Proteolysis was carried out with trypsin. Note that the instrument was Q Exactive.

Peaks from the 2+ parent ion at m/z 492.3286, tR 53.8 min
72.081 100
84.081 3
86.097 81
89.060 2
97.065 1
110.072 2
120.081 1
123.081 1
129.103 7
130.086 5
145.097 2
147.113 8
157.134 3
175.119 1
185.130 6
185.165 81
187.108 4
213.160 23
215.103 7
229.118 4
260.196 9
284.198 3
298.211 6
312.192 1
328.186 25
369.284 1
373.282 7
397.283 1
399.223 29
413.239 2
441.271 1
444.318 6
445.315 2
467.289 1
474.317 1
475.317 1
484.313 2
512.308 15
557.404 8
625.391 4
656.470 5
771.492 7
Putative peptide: VLDVLALIK - 0.99
Elemental formula: C47H86N10O12
Precursor error: -0.0 ppm
Explained intensity: 92%
Order not shown by the fragments: V1-L2
Assigned peaks: 72.081: immonium V; 84.081: immonium K-NH3; 86.097: immonium L/I; 129.103: y1-H2O; 130.086: y1-NH3; 147.113: y1; 157.134: int(LA-CO); 185.130: int(LA); 185.165: a2; 187.108: int(DV-CO); 213.160: b2; 215.103: int(DV); 229.118: int(LD); 260.196: y2; 284.198: int(VLA); 298.211: int(LAL); 328.186: b3; 373.282: y3; 397.283: int(VLAL); 399.223: int(DVLA); 441.271: int(LDVL); 444.318: y4; 557.404: y5; 656.470: y6; 771.492: y7